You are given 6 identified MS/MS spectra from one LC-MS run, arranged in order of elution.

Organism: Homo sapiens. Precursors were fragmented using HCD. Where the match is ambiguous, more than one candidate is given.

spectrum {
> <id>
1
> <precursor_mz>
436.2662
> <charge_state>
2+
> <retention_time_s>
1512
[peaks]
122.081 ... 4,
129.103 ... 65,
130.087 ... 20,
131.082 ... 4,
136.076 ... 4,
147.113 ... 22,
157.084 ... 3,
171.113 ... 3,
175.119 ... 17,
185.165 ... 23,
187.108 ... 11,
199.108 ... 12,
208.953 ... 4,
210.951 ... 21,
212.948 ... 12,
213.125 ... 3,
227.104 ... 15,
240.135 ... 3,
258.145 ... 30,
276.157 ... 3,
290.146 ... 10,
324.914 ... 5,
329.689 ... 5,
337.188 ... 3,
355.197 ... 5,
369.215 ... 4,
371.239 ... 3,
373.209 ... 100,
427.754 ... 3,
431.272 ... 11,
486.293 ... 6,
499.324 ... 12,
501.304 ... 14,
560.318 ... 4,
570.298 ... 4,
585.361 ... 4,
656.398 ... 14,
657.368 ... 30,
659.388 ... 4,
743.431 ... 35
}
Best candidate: KSAVIPEK
Certainty: firm, 99%
Close rivals: none close
Protein match: STAM-binding protein (STAMBP, O95630); Position in protein: 81-88
Peaks accounted for: {"y3": 373.209, "y1-H2O": 129.103, "y7": 743.431, "y2-H2O": 258.145, "y1": 147.113, "y1-NH3": 130.087, "internal-PE": 227.104, "y6": 656.398, "b2-NH3": 199.108, "b5": 499.324, "y4": 486.293, "y3-H2O": 355.197, "b4-NH3": 369.215, "y5": 585.361, "p-NH3²⁺": 427.754, "internal-AV": 171.113, "y2": 276.157}

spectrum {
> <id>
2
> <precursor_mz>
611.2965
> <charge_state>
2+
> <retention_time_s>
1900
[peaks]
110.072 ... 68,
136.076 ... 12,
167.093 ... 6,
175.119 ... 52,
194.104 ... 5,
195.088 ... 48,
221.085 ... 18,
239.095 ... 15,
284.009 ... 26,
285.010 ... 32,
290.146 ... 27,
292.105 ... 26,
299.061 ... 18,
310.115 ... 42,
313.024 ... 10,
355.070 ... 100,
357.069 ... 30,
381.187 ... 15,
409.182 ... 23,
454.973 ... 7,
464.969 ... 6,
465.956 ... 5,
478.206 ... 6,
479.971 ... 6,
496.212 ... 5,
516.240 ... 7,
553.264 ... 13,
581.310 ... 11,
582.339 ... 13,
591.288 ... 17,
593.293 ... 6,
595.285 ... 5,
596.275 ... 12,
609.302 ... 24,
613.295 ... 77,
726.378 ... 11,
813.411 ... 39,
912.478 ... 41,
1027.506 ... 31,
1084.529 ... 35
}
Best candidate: HGDVSLPPEDR
Certainty: firm, 99%
Close rivals: none close
Protein match: STAM-binding protein (STAMBP, O95630); Position in protein: 4-14
Peaks accounted for: {"y5": 613.295, "imm H": 110.072, "y1": 175.119, "b2": 195.088, "b3": 310.115, "y8": 912.478, "y7": 813.411, "y10": 1084.529, "y9": 1027.506, "y2": 290.146, "b3-H2O": 292.105, "b6": 609.302, "b4": 409.182, "b6-H2O": 591.288, "a4": 381.187, "y6": 726.378, "y4": 516.240, "a2": 167.093, "b5-H2O": 478.206, "b5": 496.212, "y5-H2O": 595.285}

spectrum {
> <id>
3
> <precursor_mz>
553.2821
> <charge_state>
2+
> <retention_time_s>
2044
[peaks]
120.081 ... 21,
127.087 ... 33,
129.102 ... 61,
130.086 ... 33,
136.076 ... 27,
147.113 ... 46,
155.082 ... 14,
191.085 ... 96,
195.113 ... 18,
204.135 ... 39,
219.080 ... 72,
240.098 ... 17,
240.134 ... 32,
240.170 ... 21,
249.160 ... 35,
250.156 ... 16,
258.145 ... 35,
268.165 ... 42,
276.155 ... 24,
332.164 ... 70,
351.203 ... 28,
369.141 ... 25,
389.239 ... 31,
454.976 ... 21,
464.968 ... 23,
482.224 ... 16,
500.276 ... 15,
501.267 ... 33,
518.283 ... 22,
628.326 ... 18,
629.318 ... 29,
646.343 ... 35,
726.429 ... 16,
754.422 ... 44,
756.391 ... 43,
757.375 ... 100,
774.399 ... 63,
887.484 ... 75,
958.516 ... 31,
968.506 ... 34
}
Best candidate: M[+15.9949]AIQQELEK
Certainty: firm, 99%
Close rivals: none close
Protein match: STAM-binding protein (STAMBP, O95630); Position in protein: 136-144
Peaks accounted for: {"y6-NH3": 757.375, "a2": 191.085, "y7": 887.484, "b2": 219.080, "b3": 332.164, "y6": 774.399, "y1-H2O": 129.102, "y1": 147.113, "y6-H2O": 756.391, "b3-CH4SO": 268.165, "y2-H2O": 258.145, "y5": 646.343, "y1-NH3": 130.086, "y8": 958.516, "y3": 389.239, "y5-NH3": 629.318, "y2": 276.155, "y4": 518.283, "y5-H2O": 628.326, "y4-H2O": 500.276, "b2-CH4SO": 155.082}

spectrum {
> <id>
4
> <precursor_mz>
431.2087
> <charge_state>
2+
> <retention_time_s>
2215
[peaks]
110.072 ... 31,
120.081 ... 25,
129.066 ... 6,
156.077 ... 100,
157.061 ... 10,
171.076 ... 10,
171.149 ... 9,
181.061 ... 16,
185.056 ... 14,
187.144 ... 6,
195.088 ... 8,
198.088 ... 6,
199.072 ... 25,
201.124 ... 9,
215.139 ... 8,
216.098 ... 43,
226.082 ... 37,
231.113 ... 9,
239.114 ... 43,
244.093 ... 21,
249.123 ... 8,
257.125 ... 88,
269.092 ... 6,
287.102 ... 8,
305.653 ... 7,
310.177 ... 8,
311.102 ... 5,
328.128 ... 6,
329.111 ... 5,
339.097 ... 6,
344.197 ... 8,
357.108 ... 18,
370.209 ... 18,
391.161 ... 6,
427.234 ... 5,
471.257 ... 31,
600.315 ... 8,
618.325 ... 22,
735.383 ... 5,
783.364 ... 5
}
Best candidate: NEFTITH
Certainty: firm, 98%
Close rivals: none close
Peaks accounted for: {"y1": 156.077, "y2": 257.125, "a2": 216.098, "y2-H2O": 239.114, "b2-H2O": 226.082, "y4": 471.257, "imm H": 110.072, "imm F": 120.081, "y5": 618.325, "b2": 244.093, "y3": 370.209, "internal-FT-H2O": 231.113, "y5-H2O": 600.315, "internal-FT": 249.123, "internal-TI": 215.139, "b3": 391.161, "internal-TI-CO": 187.144}

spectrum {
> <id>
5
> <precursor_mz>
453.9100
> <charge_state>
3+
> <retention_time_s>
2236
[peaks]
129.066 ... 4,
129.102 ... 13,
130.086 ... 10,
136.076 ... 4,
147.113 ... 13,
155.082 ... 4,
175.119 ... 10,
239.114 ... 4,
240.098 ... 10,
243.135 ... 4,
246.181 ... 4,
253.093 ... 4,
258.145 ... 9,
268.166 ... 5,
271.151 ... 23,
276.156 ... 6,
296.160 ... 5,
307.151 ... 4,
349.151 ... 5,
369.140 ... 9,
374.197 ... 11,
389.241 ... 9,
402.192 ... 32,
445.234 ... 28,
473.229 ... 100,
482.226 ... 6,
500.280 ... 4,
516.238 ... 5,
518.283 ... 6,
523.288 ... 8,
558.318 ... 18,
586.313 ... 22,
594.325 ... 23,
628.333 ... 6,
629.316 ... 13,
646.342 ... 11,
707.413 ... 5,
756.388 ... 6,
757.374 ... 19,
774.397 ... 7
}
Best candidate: RNMAIQQELEK
Certainty: good, 90%
Close rivals: none close
Protein match: STAM-binding protein (STAMBP, O95630); Position in protein: 134-144
Peaks accounted for: {"b4": 473.229, "b3": 402.192, "a4": 445.234, "b2": 271.151, "b5": 586.313, "y6-NH3": 757.374, "a5": 558.318, "y1-H2O": 129.102, "y5-NH3": 629.316, "y1": 147.113, "a3": 374.197, "y5": 646.342, "y1-NH3": 130.086, "y3": 389.241, "y2-H2O": 258.145, "y6": 774.397, "y4": 518.283, "y5-H2O": 628.333, "y6-H2O": 756.388, "y2": 276.156, "internal-EL": 243.135}

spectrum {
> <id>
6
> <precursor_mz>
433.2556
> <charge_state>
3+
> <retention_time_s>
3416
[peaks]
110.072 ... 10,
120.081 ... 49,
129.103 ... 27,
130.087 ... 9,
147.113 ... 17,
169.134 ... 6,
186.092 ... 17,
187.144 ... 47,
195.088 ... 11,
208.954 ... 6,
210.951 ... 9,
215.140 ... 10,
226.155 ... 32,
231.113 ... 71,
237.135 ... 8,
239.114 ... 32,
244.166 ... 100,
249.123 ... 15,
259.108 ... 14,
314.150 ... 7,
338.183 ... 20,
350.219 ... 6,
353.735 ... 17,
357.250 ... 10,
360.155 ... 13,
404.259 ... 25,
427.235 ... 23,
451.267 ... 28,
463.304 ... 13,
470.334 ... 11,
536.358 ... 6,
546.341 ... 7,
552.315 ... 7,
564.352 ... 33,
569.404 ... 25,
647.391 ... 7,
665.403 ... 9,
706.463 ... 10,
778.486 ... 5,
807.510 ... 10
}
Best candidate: EFTITHVLIPK
Certainty: firm, 99%
Close rivals: none close
Protein match: STAM-binding protein (STAMBP, O95630); Position in protein: 293-303
Peaks accounted for: {"y2": 244.166, "imm F": 120.081, "internal-TI-CO": 187.144, "internal-TH": 239.114, "y2-H2O": 226.155, "internal-ITHV": 451.267, "y1-H2O": 129.103, "y7²⁺": 404.259, "y5": 569.404, "internal-THV": 338.183, "y1": 147.113, "y6²⁺": 353.735, "a2": 249.123, "b2-H2O": 259.108, "internal-HVLI": 463.304, "b3-H2O": 360.155, "y4": 470.334, "y7": 807.510, "internal-TI": 215.140, "imm H": 110.072, "y6": 706.463, "y3": 357.250, "y1-NH3": 130.087, "internal-HV": 237.135, "internal-HVL": 350.219}